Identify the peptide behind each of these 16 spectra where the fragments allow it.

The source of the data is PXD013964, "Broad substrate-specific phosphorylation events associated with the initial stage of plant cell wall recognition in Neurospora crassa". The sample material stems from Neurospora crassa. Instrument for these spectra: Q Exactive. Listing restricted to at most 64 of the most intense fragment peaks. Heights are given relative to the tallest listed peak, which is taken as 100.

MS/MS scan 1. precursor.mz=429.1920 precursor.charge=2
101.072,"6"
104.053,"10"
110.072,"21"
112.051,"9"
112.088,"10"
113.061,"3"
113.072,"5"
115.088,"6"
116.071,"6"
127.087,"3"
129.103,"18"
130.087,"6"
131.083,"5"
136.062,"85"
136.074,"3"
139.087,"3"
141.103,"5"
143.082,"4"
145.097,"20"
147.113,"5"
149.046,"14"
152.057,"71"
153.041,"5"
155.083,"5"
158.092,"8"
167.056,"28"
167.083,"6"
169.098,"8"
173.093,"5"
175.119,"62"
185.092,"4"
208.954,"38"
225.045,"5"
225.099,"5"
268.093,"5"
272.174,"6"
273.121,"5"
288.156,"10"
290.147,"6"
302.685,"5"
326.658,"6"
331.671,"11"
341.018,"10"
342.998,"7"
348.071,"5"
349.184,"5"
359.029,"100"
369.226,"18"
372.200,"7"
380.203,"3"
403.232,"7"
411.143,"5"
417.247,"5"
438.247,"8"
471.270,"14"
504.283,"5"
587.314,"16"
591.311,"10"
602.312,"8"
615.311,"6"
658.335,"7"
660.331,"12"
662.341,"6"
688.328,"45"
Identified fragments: no ion series assigned
Interpretation: none found
Observed mass: 856.369 Da

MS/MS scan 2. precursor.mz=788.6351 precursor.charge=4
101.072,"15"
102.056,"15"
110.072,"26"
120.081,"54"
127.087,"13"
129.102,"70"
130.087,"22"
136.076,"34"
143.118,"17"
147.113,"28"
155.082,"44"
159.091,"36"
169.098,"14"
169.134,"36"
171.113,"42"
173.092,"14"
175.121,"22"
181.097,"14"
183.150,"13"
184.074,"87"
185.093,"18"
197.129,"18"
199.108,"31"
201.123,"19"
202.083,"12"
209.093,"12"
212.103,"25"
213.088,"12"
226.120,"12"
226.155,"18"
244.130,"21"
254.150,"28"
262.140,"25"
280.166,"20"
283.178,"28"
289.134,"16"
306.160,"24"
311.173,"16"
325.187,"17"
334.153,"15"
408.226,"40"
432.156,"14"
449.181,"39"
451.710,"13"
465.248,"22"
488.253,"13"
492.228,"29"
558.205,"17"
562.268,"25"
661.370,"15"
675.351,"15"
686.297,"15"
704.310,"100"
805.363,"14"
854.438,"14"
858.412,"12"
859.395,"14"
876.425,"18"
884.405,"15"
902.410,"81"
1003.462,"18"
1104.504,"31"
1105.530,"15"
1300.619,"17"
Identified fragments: 147.113 y1; 262.140 y2; 492.228 y4; 704.310 y6; 805.363 y7; 902.410 y8; 451.710 y8++; 1003.462 y9; 1104.504 y10; 1300.619 y12; 334.153 b2; 449.181 b3; 562.268 b4; 675.351 b5; 876.425 b7; 129.102 y1-H2O; 130.087 y1-NH3; 244.130 y2-H2O; 686.297 y6-H2O; 884.405 y8-H2O; 854.438 y17-H3PO4++; 858.412 b7-H2O; 859.395 b7-NH3; 306.160 a2; 127.087 int. GP-CO; 143.118 int. VA-CO; 155.082 int. GP; 169.134 int. PV-CO; 171.113 int. VA; 181.097 int. TP-H2O; 184.074 int. SN-H2O; 185.093 int. PD-CO; 197.129 int. PV; 199.108 int. TP; 201.123 int. IS; 202.083 int. SN; 212.103 int. GPG; 213.088 int. PD; 254.150 int. PGV; 311.173 int. GPGV; 325.187 int. LGPG; 558.205 int. PDTED; 102.056 E immonium; 120.081 F immonium; 159.091 W immonium
Interpretation: WFDIISNVAGALGPGVAT(+79.97)PVTTPTPDTEDK via the M+2 peak (98%)
Theoretical neutral mass: 3148.5006 Da; Observed mass: 3150.511 Da (M+2 peak)

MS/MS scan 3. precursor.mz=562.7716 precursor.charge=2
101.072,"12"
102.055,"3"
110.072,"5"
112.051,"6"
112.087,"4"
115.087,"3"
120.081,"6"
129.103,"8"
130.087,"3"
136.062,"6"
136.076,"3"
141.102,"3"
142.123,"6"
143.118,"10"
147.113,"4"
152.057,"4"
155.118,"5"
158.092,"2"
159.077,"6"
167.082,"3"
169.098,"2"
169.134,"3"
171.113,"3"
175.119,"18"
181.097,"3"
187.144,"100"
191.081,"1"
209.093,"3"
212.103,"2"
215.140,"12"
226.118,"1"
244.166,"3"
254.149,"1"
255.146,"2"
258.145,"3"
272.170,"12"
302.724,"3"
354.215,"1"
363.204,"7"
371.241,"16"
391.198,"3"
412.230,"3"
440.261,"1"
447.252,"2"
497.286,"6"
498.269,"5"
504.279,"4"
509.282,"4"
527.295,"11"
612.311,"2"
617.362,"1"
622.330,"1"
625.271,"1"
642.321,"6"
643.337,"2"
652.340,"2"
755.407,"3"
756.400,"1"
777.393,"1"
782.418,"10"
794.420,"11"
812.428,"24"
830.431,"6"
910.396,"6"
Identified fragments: 175.119 y1; 371.241 y3; 625.271 y5; 910.396 y8; 215.140 b2; 158.092 y1-NH3; 354.215 y3-NH3; 440.261 y4-H3PO4; 527.295 y5-H3PO4; 642.321 y6-H3PO4; 755.407 y7-H3PO4; 812.428 y8-H3PO4; 254.149 b3-H2O; 187.144 a2; 244.166 a3; 143.118 int. IG-CO; 171.113 int. IG; 112.087 R-NH3 immonium; 756.400 y7-H3PO4 13C
Interpretation: TIGLDSS(+79.97)PVR (85%) / TIGLDS(+79.97)SPVR (15%)
Theoretical neutral mass: 1123.5275 Da; Observed mass: 1123.529 Da

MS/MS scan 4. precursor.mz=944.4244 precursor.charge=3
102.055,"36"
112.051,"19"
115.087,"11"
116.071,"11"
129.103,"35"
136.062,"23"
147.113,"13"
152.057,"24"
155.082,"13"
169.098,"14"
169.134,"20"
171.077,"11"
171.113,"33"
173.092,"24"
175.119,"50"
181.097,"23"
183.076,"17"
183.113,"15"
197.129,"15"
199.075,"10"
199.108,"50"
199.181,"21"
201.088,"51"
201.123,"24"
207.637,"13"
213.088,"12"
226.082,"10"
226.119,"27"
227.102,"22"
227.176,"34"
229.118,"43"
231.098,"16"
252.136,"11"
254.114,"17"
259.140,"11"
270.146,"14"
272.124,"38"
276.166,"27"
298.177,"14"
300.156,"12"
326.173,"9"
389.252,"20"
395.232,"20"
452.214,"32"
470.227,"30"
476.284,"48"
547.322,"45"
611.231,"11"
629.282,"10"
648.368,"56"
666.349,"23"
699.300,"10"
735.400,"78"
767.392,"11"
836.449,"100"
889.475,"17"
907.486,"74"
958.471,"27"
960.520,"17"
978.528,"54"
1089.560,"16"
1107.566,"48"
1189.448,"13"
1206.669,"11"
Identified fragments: no ion series assigned
Interpretation: unidentified
Observed mass: 2830.251 Da

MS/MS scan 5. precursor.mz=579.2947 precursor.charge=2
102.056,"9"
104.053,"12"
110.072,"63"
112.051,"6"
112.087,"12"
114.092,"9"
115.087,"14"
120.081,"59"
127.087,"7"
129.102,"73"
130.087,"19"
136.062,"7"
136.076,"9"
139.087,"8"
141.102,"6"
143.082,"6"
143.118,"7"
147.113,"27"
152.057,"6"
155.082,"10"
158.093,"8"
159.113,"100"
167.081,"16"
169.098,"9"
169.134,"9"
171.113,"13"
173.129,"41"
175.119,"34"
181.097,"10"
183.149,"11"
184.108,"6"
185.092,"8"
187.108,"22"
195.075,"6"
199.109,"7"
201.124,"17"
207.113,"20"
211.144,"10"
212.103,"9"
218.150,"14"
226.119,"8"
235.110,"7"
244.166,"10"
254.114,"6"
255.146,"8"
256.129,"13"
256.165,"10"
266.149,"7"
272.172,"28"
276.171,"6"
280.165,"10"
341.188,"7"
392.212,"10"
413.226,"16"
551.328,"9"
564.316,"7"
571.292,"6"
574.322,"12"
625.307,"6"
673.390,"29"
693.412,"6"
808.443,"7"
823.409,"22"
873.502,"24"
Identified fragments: 147.113 y1; 392.212 y4; 187.108 b2; 823.409 b8; 129.102 y1-H2O; 130.087 y1-NH3; 574.322 y6-H3PO4; 673.390 y7-H3PO4; 873.502 y9-H3PO4; 169.098 b2-H2O; 256.129 b3-H2O; 159.113 a2
Interpretation: SVSIVS(+79.97)LGSTK (95%)
Theoretical neutral mass: 1156.5741 Da; Observed mass: 1156.575 Da

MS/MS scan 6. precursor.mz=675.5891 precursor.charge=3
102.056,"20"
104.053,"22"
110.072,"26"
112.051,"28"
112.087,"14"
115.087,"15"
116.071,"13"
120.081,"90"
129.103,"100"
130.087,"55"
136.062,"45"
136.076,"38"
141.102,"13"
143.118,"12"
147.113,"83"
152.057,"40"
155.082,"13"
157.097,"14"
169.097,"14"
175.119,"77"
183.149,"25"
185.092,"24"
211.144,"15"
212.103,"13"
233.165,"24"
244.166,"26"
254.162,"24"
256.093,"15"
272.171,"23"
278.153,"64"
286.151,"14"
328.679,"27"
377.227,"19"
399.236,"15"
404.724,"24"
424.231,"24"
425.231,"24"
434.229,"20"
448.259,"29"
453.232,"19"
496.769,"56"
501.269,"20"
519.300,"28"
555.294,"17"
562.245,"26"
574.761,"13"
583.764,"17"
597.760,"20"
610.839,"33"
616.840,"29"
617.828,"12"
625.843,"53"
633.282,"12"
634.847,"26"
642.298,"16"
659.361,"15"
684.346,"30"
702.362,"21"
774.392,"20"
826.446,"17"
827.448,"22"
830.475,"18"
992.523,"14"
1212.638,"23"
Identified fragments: 147.113 y1; 278.153 y2; 448.259 y4; 519.300 y5; 286.151 b2; 399.236 b3; 129.103 y1-H2O; 130.087 y1-NH3; 659.361 y7-H3PO4; 555.294 b5-H3PO4; 702.362 b6-H3PO4; 102.056 a1; 104.053 M immonium; 112.087 R-NH3 immonium; 120.081 F immonium
Interpretation: ERLS(+79.97)SFAS(+79.97)DDS(+79.97)AAAVMK (55%) / ERLSS(+79.97)FAS(+79.97)DDS(+79.97)AAAVMK (40%)
Observed mass: 2023.745 Da

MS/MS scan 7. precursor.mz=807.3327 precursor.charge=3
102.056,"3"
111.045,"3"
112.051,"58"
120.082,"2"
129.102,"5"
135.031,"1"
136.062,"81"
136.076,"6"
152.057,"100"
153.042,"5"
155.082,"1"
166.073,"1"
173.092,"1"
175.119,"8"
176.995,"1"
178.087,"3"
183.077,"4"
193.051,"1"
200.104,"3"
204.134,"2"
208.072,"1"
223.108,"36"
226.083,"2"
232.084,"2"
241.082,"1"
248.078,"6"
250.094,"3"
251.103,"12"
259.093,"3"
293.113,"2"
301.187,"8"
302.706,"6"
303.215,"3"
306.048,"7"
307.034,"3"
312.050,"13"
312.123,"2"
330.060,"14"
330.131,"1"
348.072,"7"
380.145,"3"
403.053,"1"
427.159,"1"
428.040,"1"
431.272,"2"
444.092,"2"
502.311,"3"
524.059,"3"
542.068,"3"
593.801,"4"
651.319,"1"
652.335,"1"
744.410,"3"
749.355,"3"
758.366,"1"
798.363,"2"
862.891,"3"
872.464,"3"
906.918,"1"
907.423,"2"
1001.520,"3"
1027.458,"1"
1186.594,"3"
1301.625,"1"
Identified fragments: 175.119 y1; 303.215 y2; 431.272 y3; 502.311 y4; 744.410 y6; 872.464 y7; 1001.520 y8; 1186.594 y10; 593.801 y10++; 1301.625 y11; 651.319 y11++; 251.103 b2; 380.145 b3; 906.918 y17-H3PO4++; 223.108 a2; 102.056 E immonium; 136.076 Y immonium; 907.423 y17-H3PO4++ 13C
Interpretation: SYEEAEGS(+79.97)NADGQEQNQAQKR via the M+1 peak (98%)
Theoretical neutral mass: 2417.9721 Da; Observed mass: 2418.976 Da (M+1 peak)

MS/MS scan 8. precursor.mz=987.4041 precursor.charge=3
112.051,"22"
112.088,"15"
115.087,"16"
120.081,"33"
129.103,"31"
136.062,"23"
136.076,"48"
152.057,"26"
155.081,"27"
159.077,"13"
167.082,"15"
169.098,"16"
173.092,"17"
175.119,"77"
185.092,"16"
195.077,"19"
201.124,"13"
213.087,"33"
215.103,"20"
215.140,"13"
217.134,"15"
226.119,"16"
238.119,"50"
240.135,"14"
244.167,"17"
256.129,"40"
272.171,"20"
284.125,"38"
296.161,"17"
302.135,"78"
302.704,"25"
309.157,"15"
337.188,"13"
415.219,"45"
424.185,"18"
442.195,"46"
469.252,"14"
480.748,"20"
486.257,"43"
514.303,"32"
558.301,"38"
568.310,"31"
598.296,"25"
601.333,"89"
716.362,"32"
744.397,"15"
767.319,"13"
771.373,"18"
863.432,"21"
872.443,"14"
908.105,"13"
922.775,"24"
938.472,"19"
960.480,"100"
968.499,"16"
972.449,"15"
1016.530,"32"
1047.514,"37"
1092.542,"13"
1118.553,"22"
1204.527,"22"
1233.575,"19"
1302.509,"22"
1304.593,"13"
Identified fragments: no ion series assigned
Interpretation: no reliable match
Observed mass: 2959.190 Da

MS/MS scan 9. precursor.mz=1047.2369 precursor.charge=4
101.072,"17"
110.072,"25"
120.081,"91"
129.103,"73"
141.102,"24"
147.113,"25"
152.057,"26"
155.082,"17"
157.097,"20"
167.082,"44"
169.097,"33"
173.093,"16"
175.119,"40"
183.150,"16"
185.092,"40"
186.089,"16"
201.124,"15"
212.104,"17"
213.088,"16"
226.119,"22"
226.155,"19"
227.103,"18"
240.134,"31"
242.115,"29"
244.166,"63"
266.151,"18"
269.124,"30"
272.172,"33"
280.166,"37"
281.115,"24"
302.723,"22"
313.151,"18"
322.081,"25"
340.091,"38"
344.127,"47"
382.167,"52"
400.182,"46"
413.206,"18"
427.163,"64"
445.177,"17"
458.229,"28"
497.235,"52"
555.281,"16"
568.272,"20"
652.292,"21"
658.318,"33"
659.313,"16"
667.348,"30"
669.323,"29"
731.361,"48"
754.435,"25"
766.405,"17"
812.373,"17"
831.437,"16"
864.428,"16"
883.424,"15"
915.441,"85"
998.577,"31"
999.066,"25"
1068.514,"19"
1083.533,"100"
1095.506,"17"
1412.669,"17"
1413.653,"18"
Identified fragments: no ion series assigned
Interpretation: not identified
Observed mass: 4184.918 Da

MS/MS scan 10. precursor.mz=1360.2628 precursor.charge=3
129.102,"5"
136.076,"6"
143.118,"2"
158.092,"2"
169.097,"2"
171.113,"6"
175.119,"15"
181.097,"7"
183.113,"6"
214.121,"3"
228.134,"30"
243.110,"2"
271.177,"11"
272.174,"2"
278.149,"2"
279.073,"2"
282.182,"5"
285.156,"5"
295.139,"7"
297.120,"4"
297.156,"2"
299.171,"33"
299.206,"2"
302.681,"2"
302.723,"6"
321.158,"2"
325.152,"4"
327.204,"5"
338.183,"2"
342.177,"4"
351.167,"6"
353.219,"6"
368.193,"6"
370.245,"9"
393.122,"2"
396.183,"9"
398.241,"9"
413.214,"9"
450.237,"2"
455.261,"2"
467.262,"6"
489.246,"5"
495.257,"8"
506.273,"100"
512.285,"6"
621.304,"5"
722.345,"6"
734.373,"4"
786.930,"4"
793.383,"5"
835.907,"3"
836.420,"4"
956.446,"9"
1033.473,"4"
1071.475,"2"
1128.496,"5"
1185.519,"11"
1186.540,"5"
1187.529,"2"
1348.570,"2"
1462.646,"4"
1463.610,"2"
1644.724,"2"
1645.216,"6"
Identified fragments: no ion series assigned
Interpretation: unidentified
Observed mass: 4077.767 Da

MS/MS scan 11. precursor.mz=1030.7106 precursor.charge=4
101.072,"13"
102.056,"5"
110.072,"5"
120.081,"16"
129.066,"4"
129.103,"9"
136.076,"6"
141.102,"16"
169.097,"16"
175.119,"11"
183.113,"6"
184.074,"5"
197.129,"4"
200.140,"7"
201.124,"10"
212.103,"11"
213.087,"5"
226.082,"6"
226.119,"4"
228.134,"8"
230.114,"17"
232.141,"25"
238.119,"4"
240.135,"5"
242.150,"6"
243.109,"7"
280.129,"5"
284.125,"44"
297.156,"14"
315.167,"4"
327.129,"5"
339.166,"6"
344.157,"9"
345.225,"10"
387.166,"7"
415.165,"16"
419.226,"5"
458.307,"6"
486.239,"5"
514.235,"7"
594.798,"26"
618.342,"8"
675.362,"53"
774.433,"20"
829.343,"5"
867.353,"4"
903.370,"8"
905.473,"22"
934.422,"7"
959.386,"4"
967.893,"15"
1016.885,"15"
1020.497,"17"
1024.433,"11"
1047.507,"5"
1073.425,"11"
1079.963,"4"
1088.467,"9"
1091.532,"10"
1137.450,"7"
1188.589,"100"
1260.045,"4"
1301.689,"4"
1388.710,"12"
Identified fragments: no ion series assigned
Interpretation: none found
Observed mass: 4118.813 Da

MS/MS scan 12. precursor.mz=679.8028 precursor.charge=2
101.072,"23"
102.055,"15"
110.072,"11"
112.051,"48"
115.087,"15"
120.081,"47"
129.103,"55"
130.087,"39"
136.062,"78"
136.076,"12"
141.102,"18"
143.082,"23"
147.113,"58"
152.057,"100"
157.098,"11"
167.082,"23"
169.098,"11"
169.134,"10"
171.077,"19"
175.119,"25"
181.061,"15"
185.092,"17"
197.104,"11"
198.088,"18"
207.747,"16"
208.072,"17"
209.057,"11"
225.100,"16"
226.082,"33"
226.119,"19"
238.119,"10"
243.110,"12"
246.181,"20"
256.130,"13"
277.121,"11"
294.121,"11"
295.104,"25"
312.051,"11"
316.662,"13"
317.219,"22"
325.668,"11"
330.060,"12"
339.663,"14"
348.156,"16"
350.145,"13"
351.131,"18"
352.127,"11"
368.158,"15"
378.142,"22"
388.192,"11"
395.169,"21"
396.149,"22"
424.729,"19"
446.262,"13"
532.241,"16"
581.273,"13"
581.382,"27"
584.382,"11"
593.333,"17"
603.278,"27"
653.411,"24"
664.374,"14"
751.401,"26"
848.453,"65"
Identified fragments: 147.113 y1; 246.181 y2; 317.219 y3; 446.262 y4; 593.333 y5; 664.374 y6; 751.401 y7; 848.453 y8; 424.729 y8++; 243.110 b2; 129.103 y1-H2O; 130.087 y1-NH3; 225.100 b2-H2O; 226.082 b2-NH3; 101.072 a1; 238.119 int. PSA-H2O; 256.130 int. PSA; 348.156 int. AFE; 532.241 int. PSAFE; 603.278 int. PSAFEA; 102.055 E immonium; 120.081 F immonium
Interpretation: QNST(+79.97)PSAFEAVK (55%) / QNS(+79.97)TPSAFEAVK (40%)
Observed mass: 1357.591 Da

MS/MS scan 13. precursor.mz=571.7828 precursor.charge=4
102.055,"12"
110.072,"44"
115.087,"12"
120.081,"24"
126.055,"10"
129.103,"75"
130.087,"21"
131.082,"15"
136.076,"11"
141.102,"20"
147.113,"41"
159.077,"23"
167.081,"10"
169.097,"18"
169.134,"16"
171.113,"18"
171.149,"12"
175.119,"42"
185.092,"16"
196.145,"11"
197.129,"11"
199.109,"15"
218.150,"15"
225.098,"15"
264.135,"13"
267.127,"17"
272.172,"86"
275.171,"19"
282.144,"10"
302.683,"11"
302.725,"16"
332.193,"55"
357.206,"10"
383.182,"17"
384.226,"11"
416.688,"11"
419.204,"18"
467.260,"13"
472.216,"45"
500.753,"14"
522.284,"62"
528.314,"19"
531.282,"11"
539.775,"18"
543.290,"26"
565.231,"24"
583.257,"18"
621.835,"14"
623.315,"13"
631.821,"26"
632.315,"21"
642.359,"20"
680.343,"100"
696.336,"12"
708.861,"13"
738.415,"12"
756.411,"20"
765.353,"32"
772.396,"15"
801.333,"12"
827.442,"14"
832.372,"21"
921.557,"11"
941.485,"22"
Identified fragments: 147.113 y1; 218.150 y2; 275.171 y3; 332.193 y4; 528.314 y6; 642.359 y8; 756.411 y9; 827.442 y10; 941.485 y11; 539.775 y12++; 631.821 y14++; 680.343 y15++; 583.257 b5; 696.336 b6; 129.103 y1-H2O; 130.087 y1-NH3; 199.109 b2-NH3; 384.226 b4-H3PO4; 765.353 b7-H2O; 383.182 b7-H2O++; 131.082 int. SA-CO; 141.102 int. AP-CO; 159.077 int. SA; 167.081 int. PS-H2O; 169.097 int. AP; 169.134 int. PV-CO; 185.092 int. PS; 197.129 int. PV; 225.098 int. SH; 264.135 int. PPS-H2O; 282.144 int. PPS; 419.204 int. PPSH; 110.072 H immonium; 632.315 y14++ 13C
Interpretation: KSS(+79.97)VTISAAPPSHNANGGPVGGAK (50%) / KS(+79.97)SVTISAAPPSHNANGGPVGGAK (40%) / KSSVT(+79.97)ISAAPPSHNANGGPVGGAK (5%)
Observed mass: 2283.102 Da

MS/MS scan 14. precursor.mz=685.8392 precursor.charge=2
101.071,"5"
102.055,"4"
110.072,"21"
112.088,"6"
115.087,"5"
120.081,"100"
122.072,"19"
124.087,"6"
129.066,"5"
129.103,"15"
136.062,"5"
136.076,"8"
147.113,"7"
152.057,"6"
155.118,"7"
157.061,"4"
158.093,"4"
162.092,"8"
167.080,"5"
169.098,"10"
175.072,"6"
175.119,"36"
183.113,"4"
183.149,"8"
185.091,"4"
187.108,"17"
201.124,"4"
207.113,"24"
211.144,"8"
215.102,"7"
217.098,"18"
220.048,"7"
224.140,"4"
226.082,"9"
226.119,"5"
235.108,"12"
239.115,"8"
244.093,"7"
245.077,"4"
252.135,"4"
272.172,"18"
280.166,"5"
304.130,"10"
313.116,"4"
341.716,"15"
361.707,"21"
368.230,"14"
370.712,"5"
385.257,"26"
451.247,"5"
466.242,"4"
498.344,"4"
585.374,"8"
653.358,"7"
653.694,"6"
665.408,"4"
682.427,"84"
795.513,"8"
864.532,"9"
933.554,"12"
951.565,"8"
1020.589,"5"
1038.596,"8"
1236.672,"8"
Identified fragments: 175.119 y1; 385.257 y3; 498.344 y4; 585.374 y5; 682.427 y6; 341.716 y6++; 795.513 y7; 235.108 b2; 158.093 y1-NH3; 368.230 y3-NH3; 864.532 y8-H3PO4; 951.565 y9-H3PO4; 1038.596 y10-H3PO4; 217.098 b2-H2O; 304.130 b3-H2O; 207.113 a2; 157.061 int. SS-H2O; 167.080 int. PS-H2O; 175.072 int. SS; 183.113 int. SL-H2O; 183.149 int. LP-CO; 185.091 int. PS; 201.124 int. SL; 211.144 int. LP; 112.088 R-NH3 immonium; 120.081 F immonium
Interpretation: FSSSS(+79.97)LPSLPLR (75%) / FSSS(+79.97)SLPSLPLR (15%) / FSS(+79.97)SSLPSLPLR (5%)
Observed mass: 1369.664 Da

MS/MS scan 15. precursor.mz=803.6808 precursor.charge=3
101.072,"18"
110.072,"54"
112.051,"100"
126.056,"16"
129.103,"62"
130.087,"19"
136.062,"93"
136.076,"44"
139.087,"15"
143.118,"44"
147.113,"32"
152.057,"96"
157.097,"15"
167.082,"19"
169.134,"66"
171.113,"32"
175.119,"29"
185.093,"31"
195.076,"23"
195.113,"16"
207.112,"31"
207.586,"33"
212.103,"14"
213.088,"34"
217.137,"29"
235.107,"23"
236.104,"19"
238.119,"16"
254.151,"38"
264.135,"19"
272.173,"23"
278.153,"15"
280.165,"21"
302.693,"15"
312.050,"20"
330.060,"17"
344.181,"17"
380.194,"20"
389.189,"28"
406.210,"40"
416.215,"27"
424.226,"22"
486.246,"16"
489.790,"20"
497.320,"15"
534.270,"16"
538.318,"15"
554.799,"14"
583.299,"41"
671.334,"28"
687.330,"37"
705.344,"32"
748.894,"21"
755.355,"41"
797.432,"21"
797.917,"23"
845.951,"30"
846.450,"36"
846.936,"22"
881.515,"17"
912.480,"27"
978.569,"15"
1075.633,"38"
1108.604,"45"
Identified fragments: no ion series assigned
Interpretation: not identified
Observed mass: 2408.021 Da

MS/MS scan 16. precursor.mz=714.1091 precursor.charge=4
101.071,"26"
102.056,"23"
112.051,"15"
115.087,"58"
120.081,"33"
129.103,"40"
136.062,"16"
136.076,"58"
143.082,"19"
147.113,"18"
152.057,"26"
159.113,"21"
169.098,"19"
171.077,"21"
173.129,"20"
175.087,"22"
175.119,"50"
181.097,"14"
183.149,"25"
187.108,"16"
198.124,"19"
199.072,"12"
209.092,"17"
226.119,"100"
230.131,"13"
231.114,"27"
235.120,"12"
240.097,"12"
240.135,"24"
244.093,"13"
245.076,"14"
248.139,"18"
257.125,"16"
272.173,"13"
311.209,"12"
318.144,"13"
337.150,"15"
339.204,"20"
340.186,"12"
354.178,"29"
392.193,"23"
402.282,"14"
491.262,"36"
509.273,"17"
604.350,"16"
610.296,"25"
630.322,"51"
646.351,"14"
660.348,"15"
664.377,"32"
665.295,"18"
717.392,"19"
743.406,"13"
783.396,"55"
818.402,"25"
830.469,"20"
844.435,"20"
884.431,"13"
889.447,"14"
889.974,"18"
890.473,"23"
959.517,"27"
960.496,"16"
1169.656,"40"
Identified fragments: no ion series assigned
Interpretation: unidentified
Observed mass: 2852.407 Da